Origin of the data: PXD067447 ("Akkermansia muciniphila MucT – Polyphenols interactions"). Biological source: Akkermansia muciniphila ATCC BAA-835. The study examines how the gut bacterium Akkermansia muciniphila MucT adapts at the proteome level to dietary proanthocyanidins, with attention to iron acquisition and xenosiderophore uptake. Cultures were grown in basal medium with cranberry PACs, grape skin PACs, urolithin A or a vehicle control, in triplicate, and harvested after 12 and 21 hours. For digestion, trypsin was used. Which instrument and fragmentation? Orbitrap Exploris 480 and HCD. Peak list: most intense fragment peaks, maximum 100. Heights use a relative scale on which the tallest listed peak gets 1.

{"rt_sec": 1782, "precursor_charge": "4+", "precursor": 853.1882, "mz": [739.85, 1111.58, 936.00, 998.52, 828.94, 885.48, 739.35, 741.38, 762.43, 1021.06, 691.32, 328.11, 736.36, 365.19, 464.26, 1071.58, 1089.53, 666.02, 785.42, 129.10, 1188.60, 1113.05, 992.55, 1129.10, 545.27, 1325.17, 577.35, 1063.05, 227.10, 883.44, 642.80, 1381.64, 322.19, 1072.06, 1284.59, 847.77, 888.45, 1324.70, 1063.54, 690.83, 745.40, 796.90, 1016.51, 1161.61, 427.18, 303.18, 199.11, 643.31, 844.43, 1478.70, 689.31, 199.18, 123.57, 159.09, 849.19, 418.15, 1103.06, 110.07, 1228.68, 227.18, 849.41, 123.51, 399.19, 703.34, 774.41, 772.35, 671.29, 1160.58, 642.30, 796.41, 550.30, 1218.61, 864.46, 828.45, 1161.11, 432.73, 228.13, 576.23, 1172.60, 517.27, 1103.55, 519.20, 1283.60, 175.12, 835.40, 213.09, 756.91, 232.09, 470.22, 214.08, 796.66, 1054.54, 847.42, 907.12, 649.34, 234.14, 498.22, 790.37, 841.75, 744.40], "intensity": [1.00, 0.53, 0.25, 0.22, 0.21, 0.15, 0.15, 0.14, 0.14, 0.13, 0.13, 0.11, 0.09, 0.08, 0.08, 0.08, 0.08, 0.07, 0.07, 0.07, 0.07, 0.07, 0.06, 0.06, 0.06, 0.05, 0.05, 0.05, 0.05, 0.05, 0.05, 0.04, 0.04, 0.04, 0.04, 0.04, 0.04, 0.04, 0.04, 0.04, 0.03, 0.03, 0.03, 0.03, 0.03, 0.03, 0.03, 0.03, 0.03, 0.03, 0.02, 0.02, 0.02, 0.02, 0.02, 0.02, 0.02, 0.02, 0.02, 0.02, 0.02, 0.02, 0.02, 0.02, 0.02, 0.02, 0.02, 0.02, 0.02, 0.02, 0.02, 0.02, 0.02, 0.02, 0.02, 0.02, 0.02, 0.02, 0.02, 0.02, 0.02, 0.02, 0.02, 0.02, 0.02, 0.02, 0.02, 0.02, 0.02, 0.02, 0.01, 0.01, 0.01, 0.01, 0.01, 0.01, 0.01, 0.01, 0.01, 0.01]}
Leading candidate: INHVLNAPDDVPEPENPRIPAAWKGEVEFR
Match confidence: 99%
Chemical formula: C153H233N43O46
Calculated monoisotopic mass: 3408.7215 Da
Precursor mass error: +0.6 ppm
Bond coverage: 18 of 29
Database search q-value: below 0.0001
Protein: ABC transporter related (Amuc_0157, B2ULV7)
Location: 343-372
Taxon: Akkermansia muciniphila
Residues whose order the peaks leave open: I1-N2, P8-D9, P14-E15, P17-W23, G25-E26, V27-E28
Assignments:
  110.07 Imm-H
  159.09 Imm-W
  175.12 y1
  228.13 b2
  322.19 y2
  328.11 internal-PDD
  365.19 b3
  427.18 internal-PDDV
  432.73 y7^2+
  464.26 b4
  545.27 b10^2+
  550.30 y4
  577.35 b5
  666.02 y17^3+
  736.36 y6
  741.38 y19^3+
  745.40 b7-NH3
  762.43 b7
  774.41 y20^3+
  796.41 y28^4+
  796.66 y28^4+ M+1
  828.45 y14^2+
  847.42 y7-NH3
  864.46 y7
  883.44 y23^3+
  885.48 y15^2+
  907.12 y24^3+
  998.52 y17^2+
  1054.54 y18-NH3^2+
  1063.05 y18^2+
  1089.53 b10
  1103.06 y19-NH3^2+
  1111.58 y19^2+
  1161.11 y20^2+
  1161.61 y20^2+ M+1
  1188.60 b11
  1218.61 y21^2+